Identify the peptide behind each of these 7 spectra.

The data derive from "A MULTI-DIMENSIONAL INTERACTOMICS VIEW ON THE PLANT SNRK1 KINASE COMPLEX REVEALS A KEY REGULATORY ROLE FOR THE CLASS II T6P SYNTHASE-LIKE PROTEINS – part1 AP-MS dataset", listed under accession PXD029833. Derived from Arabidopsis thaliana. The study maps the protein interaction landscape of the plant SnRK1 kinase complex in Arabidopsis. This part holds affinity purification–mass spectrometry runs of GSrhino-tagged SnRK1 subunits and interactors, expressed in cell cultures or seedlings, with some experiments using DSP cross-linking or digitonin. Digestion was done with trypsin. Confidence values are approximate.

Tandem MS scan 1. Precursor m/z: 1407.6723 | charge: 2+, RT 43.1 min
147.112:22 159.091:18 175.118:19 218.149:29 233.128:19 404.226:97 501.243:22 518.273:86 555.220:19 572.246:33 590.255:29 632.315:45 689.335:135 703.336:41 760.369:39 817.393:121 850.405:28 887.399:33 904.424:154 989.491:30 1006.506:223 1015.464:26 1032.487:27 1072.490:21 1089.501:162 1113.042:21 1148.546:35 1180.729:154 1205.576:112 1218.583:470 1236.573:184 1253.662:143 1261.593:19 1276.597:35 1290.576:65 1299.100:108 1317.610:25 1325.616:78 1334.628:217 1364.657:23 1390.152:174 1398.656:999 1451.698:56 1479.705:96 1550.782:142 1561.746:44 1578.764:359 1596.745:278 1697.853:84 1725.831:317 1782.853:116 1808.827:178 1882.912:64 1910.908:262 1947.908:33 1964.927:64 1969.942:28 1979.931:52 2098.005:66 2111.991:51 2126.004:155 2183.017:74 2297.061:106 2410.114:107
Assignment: SGPYGQIFRPDNFVFGQSGAGNNWAK [99%]
Modified residues: none
Matched intensity: 85%
Precursor neutral mass: 2813.330 Da
Order taken from the database: S1-Y4, G5-Q6, P10-D11, N12-F13
Fragment ions:
- y1, 147.112
- y2, 218.149
- y3, 404.226
- y4, 518.273
- y5, 632.315
- y6, 689.335
- y7, 760.369
- y8, 817.393
- y9, 904.424
- y10, 1032.487
- y11, 1089.501
- y12, 1236.573
- y15, 1596.745
- y17, 1808.827
- y18, 1964.927
- y19, 2111.991
- y20 2+, 1113.042
- y22 2+, 1205.576
- b6, 590.255
- b7, 703.336
- b8, 850.405
- b9, 1006.506
- b11, 1218.583
- b13, 1479.705
- b14, 1578.764
- b15, 1725.831
- b16, 1782.853
- b17, 1910.908
- b20, 2126.004
- b21, 2183.017
- b22, 2297.061
- b24 2+, 1299.100
- b25 2+, 1334.628
- y4-NH3, 501.243
- y9-NH3, 887.399
- y10-NH3, 1015.464
- y18-NH3, 1947.908
- b6-H2O, 572.246
- b9-NH3, 989.491
- b14-NH3, 1561.746
- b18-H2O, 1979.931
- b24-NH3 2+, 1290.576
- b25-H2O 2+, 1325.616
- a13, 1451.698
- a17, 1882.912
- a20, 2098.005
- precursor-H2O 2+, 1398.656
- W immonium, 159.091

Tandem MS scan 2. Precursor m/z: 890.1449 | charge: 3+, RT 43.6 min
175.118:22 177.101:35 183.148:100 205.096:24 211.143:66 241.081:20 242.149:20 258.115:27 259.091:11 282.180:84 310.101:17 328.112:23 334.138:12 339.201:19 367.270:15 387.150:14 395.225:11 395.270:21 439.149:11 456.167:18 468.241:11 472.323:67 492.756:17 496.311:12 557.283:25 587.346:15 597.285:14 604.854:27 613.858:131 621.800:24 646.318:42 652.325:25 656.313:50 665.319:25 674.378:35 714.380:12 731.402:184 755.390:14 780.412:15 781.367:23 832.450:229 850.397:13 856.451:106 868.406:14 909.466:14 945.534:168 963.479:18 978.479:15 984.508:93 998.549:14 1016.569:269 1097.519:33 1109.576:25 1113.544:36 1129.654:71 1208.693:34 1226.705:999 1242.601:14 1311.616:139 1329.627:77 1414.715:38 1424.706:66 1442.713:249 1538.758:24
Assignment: GFEKPSPIQEESIPIALTGSDILAR [99%]
Modified residues: none
Matched intensity: 91%
Precursor neutral mass: 2667.413 Da
Order taken from the database: G1-F2, K4-S6, P7-I8, I22-A24
Fragment ions:
- y1, 175.118
- y4, 472.323
- y5, 587.346
- y6, 674.378
- y7, 731.402
- y8, 832.450
- y9, 945.534
- y10, 1016.569
- y11, 1129.654
- y12, 1226.705
- y12 2+, 613.858
- b2, 205.096
- b3, 334.138
- b6, 646.318
- b8, 856.451
- b9, 984.508
- b9 2+, 492.756
- b10, 1113.544
- b10 2+, 557.283
- b11, 1242.601
- b11 2+, 621.800
- b12, 1329.627
- b12 2+, 665.319
- b13, 1442.713
- y7-NH3, 714.380
- y12-H2O, 1208.693
- y12-H2O 2+, 604.854
- b12-H2O, 1311.616
- b12-H2O 2+, 656.313
- b13-H2O, 1424.706
- a2, 177.101
- a13, 1414.715
- internal PI-CO, 183.148
- internal PI, 211.143
- internal EE-H2O, 241.081
- internal IQ, 242.149
- internal EE, 259.091
- internal PIA, 282.180
- internal PIQ, 339.201
- internal QEE, 387.150
- internal PSPI, 395.225
- internal PIQE, 468.241
- internal PIALT, 496.311
- internal PIQEE, 597.285
- internal PSPIQE, 652.325

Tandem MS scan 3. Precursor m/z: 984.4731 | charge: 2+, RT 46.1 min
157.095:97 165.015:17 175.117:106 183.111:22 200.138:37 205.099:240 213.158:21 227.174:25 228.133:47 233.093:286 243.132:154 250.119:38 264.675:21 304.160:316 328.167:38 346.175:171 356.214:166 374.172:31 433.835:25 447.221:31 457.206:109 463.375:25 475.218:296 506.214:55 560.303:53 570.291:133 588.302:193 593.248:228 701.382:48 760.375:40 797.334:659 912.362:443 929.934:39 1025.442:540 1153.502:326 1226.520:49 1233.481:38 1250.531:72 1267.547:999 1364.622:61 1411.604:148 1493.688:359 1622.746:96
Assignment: TMLELLNQLDGFSSDER [99%]
Modified residues: none
Matched intensity: 84%
Precursor neutral mass: 1966.932 Da
Order taken from the database: T1-M2, G11-F12, S14-D15
Fragment ions:
- y1, 175.117
- y2, 304.160
- y4, 506.214
- y5, 593.248
- y7, 797.334
- y8, 912.362
- y9, 1025.442
- y10, 1153.502
- y11, 1267.547
- y14, 1622.746
- b2, 233.093
- b3, 346.175
- b4, 475.218
- b5, 588.302
- b6, 701.382
- b3-H2O, 328.167
- b4-H2O, 457.206
- b5-H2O, 570.291
- a2, 205.099
- a4, 447.221
- a5, 560.303
- internal LN-CO, 200.138
- internal LL, 227.174
- internal LN, 228.133
- internal LE, 243.132
- internal LEL, 356.214
- internal MLE, 374.172

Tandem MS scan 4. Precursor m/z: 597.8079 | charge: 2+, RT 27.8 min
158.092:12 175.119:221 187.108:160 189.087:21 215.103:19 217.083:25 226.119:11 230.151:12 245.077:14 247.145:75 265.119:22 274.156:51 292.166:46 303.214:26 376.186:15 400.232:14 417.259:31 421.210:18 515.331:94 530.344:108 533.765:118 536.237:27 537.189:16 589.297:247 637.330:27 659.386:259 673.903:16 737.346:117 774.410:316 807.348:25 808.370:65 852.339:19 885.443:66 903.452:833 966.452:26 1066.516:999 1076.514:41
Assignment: KYEDEINKR [99%]
Modified residues: none
Matched intensity: 82%
Precursor neutral mass: 1193.601 Da
Order taken from the database: none
Fragment ions:
- y1, 175.119
- y2, 303.214
- y3, 417.259
- y4, 530.344
- y5, 659.386
- y6, 774.410
- y7, 903.452
- y8, 1066.516
- y8 2+, 533.765
- b2, 292.166
- b3, 421.210
- b4, 536.237
- y1-NH3, 158.092
- y3-NH3, 400.232
- y7-H2O, 885.443
- b2-H2O, 274.156
- precursor-NH3 2+, 589.297
- internal ED-CO, 217.083
- internal ED, 245.077

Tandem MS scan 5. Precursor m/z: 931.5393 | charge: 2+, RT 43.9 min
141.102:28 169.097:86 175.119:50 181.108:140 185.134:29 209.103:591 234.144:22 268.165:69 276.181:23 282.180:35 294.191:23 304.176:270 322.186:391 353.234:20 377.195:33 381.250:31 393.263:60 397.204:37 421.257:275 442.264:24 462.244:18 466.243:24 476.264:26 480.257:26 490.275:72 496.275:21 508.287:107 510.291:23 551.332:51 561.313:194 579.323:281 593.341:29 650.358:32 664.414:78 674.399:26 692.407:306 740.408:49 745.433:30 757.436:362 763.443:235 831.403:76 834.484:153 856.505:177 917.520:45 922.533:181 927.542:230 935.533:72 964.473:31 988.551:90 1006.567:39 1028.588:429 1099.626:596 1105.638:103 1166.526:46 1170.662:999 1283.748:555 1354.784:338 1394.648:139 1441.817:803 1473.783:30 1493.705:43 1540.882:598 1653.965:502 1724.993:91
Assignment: HAIVSAIAATAVPALVMAR [99%]
Modified residues: none
Matched intensity: 93%
Precursor neutral mass: 1861.064 Da
Order taken from the database: P13-L15, M17-A18
Fragment ions:
- y1, 175.119
- y3, 377.195
- y4, 476.264
- y7, 757.436
- y8, 856.505
- y9, 927.542
- y10, 1028.588
- y11, 1099.626
- y12, 1170.662
- y13, 1283.748
- y14, 1354.784
- y15, 1441.817
- y16, 1540.882
- y17, 1653.965
- y18, 1724.993
- b2, 209.103
- b3, 322.186
- b4, 421.257
- b5, 508.287
- b6, 579.323
- b7, 692.407
- b8, 763.443
- b9, 834.484
- b10, 935.533
- b11, 1006.567
- b12, 1105.638
- y7-NH3, 740.408
- b3-H2O, 304.176
- b5-H2O, 490.275
- b6-H2O, 561.313
- b7-H2O, 674.399
- b8-H2O, 745.433
- b10-H2O, 917.520
- b11-H2O, 988.551
- a2, 181.108
- a3, 294.191
- a4, 393.263
- a6, 551.332
- a7, 664.414
- precursor-H2O 2+, 922.533
- internal PA-CO, 141.102
- internal PA, 169.097
- internal AVP, 268.165
- internal PAL, 282.180
- internal VPAL, 381.250

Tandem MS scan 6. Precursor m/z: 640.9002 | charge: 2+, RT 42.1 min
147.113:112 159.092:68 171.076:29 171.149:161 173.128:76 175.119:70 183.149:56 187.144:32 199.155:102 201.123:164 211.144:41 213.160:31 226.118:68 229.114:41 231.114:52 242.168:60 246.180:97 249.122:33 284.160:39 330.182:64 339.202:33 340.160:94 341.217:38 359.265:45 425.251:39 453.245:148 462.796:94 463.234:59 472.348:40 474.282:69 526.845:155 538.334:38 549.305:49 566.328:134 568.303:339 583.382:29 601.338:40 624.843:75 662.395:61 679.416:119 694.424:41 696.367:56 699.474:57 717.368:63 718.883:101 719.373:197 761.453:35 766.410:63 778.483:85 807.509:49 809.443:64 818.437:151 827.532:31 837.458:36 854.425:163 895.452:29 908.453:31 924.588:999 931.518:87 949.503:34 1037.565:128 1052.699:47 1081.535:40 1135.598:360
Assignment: DLKPQNLLLVK [99%]
Modified residues: none
Matched intensity: 42%
Precursor neutral mass: 1279.786 Da
Order taken from the database: none
Fragment ions:
- y1, 147.113
- y2, 246.180
- y3, 359.265
- y4, 472.348
- y6, 699.474
- y7, 827.532
- y8, 924.588
- y8 2+, 462.796
- y9 2+, 526.845
- y10 2+, 583.382
- b2, 229.114
- b6, 696.367
- b7, 809.443
- b3-H2O, 339.202
- a2, 201.123
- internal PQN, 340.160
- internal NLL, 341.217
- internal PQNL, 453.245
- internal PQNLL, 566.328
- internal PQNLLL, 679.416

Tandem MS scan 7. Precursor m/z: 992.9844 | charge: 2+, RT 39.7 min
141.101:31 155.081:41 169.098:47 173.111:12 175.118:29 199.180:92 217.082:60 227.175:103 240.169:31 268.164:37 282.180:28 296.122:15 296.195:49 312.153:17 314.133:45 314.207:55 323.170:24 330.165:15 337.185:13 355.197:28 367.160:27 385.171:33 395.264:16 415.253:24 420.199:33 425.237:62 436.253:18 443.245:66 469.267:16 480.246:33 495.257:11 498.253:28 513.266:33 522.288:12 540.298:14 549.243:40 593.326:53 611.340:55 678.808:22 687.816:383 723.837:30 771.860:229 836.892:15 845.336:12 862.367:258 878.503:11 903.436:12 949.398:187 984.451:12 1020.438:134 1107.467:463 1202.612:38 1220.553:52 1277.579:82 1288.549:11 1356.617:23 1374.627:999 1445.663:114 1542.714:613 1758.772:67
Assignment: LLSEPAPGISASPSEENMR [99%]
Modified residues: none
Matched intensity: 94%
Protein: Ubiquitin-conjugating enzyme E2 36 (UBC36, Q9FZ48)
Position in protein: 17-35
Precursor neutral mass: 1983.954 Da
Order taken from the database: P13-E15, N17-M18
Fragment ions:
- y1, 175.118
- y3, 420.199
- y4, 549.243
- y7, 862.367
- y8, 949.398
- y9, 1020.438
- y10, 1107.467
- y11, 1220.553
- y12, 1277.579
- y13, 1374.627
- y13 2+, 687.816
- y14, 1445.663
- y15, 1542.714
- y15 2+, 771.860
- y17, 1758.772
- b2, 227.175
- b3, 314.207
- b4, 443.245
- b5, 540.298
- b6, 611.340
- b9, 878.503
- y7-NH3, 845.336
- y13-H2O, 1356.617
- y13-H2O 2+, 678.808
- b3-H2O, 296.195
- b4-H2O, 425.237
- b5-H2O, 522.288
- b6-H2O, 593.326
- a2, 199.180
- a4, 415.253
- internal PA-CO, 141.101
- internal PG, 155.081
- internal PA, 169.098
- internal SE, 217.082
- internal PGI, 268.164
- internal SEP-H2O, 296.122
- internal LSE-H2O, 312.153
- internal SEP, 314.133
- internal PAPG, 323.170
- internal LSE, 330.165
- internal PGIS, 355.197
- internal SEPA, 385.171
- internal PAPGI, 436.253
- internal PGISAS, 513.266